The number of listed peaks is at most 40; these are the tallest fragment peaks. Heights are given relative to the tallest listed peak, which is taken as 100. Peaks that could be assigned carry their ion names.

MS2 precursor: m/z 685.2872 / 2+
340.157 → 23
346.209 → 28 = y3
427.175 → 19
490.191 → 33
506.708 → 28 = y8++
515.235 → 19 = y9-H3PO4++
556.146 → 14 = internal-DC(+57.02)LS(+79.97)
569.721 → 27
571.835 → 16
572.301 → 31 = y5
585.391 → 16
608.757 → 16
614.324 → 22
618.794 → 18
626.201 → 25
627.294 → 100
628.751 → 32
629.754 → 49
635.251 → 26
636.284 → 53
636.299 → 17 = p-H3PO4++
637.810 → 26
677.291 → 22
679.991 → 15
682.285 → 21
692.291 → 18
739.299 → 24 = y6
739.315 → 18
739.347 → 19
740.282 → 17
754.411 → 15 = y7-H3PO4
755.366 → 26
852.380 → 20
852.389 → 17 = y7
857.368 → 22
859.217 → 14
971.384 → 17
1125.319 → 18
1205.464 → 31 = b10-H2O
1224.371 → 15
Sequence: EIDC(+57.02)LS(+79.97)PEAQK
Match confidence: 0.99
Modified residues: carbamidomethylation on C4 and phosphorylation on S6; Chemical formula: C53H89N14O24PS; Precursor error: -2.5 ppm; Matched intensity: 23%; Bond coverage: 5 of 10; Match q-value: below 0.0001; Taxon: Homo sapiens

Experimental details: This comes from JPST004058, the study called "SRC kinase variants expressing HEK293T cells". The sample comes from Homo sapiens. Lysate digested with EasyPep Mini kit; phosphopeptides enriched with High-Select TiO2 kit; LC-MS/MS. The sample: strain: HEK293T; material: cell lysate; extract: TiO2 phosphopeptide enrichment. Protein digestion was performed with trypsin.